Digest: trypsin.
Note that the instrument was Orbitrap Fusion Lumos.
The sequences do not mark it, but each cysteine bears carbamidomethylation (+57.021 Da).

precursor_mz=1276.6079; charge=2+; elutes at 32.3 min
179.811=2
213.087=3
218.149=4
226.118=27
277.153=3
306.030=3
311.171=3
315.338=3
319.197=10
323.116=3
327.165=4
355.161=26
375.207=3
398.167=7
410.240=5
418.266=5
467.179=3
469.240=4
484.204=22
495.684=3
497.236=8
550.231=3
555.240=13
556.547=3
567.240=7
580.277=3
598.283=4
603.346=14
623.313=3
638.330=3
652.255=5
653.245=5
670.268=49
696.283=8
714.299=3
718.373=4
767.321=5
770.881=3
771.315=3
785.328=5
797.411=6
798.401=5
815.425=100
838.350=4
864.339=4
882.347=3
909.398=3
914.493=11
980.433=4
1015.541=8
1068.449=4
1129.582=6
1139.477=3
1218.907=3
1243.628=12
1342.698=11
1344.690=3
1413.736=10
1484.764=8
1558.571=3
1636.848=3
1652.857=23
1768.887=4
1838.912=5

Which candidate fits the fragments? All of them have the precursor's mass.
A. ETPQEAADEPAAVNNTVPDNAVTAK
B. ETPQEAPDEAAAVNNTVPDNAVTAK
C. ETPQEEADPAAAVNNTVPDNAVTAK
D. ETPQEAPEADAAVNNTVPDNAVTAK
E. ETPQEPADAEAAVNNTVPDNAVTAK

Answer: C

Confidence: 99%
Peak identities: 218.15 y2; 319.20 y3; 418.27 y4; 603.35 y6; 718.37 y7; 815.43 y8; 914.49 y9; 1015.54 y10; 1129.58 y11; 1243.63 y12; 1342.70 y13; 1413.74 y14; 1484.76 y15; 1652.86 y17; 1838.91 y19; 714.30 b6; 785.33 b7; 1068.45 b10; 1139.48 b11; 797.41 y8-H2O; 798.40 y8-NH3; 213.09 b2-H2O; 567.24 b5-H2O; 696.28 b6-H2O; 767.32 b7-H2O; 882.35 b8-H2O; 226.12 int. PQ; 311.17 int. PAAA; 327.17 int. TPQ; 355.16 int. PQE; 398.17 int. PDNA; 410.24 int. PAAAV; 484.20 int. PQEE; 497.24 int. PDNAV; 555.24 int. PQEEA; 598.28 int. PDNAVT; 670.27 int. PQEEAD